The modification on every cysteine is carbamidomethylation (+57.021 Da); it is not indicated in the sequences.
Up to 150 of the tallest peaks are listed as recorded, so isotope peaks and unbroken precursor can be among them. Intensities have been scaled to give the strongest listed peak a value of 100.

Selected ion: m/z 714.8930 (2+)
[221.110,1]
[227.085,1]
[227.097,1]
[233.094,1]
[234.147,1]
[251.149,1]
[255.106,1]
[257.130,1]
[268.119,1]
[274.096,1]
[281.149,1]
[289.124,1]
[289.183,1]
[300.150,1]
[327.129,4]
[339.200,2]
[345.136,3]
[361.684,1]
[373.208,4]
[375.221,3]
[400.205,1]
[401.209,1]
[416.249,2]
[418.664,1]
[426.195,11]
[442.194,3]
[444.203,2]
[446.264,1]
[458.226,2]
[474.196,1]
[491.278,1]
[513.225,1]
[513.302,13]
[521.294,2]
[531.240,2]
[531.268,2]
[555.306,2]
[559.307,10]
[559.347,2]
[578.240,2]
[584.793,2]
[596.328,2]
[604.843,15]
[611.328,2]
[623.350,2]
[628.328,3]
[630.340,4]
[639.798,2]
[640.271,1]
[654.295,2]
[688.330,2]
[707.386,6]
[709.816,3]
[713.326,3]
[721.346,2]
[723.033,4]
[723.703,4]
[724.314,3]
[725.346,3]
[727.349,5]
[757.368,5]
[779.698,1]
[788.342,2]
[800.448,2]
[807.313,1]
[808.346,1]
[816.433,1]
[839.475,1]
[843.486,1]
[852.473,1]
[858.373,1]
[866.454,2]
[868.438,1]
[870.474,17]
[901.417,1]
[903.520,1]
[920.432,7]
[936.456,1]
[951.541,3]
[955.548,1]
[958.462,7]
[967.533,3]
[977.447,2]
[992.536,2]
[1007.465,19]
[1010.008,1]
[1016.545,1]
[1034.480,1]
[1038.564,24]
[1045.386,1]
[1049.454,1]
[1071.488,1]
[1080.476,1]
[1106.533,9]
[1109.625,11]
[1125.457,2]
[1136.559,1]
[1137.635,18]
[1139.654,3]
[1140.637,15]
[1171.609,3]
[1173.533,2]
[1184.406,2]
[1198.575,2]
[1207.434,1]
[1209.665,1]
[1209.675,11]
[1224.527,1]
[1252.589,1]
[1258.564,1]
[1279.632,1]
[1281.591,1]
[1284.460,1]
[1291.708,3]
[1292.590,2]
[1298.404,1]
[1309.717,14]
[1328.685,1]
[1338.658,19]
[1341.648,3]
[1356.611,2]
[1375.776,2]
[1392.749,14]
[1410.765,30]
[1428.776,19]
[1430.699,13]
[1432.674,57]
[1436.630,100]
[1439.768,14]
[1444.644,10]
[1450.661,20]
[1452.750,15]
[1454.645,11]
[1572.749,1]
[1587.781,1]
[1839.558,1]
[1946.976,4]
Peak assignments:
m/z 221.110: y(2) +TT
m/z 559.307: y(6)
m/z 630.340: y(7) +A
m/z 870.474: b(8)
m/z 967.533: b(9) +P
m/z 1038.564: b(10) +A
m/z 1137.635: b(11) +V
m/z 604.843: b(12)^2+ +A
m/z 1309.717: b(13) +T
m/z 373.208: y(4)-18
m/z 852.473: b(8)-18
m/z 596.328: b(12)-17^2+
m/z 1291.708: b(13)-18
m/z 1428.776: p
Best match: VSVQRTQAPAVATT (secure)
Mods: none
Elemental formula: C60H105N19O21
Error: -1.3 ppm
Cleavages seen: 7 of 13
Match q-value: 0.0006
Protein's organism: Mus musculus
Precursor neutral mass: 1427.771 Da

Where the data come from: Sample origin: Mus musculus. Digestion enzyme: trypsin. Measurements were performed with timsTOF Pro 2 as the instrument. Peaks come from MaxQuant's processed lists, in which most multiply charged fragments are given as 1+.